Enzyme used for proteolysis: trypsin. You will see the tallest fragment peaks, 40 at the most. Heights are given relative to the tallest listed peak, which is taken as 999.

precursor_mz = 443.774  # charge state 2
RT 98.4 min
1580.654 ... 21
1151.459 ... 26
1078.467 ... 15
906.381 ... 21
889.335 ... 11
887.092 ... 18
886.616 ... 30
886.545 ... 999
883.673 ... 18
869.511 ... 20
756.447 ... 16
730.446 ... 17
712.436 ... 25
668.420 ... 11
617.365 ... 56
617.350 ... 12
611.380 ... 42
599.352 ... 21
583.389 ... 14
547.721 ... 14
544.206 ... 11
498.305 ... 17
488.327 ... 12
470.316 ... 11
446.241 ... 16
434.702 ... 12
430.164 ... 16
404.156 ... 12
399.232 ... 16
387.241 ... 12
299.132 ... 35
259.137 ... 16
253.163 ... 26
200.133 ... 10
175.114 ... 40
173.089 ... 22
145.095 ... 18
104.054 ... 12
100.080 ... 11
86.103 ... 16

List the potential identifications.
LREVITR
Certainty: 0.99

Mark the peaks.
886.545,prec
617.365,y5
611.380,b5
253.163,b2-NH3
712.436,b6
599.352,y5-H2O
498.305,b4
259.137,y2-NH3
756.447,y6-NH3
399.232,b3
387.241,y6++
488.327,y4
470.316,y4-H2O

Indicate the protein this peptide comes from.
Serine--tRNA ligase (serS, A0AB37UZU9, Helicobacter pylori), residues 32 to 38.

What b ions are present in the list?
b3, b4, b5 and b6.

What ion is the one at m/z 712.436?
m/z 712.436 is labelled b6, which refers to the first 6 residues (LREVIT), charge 1+.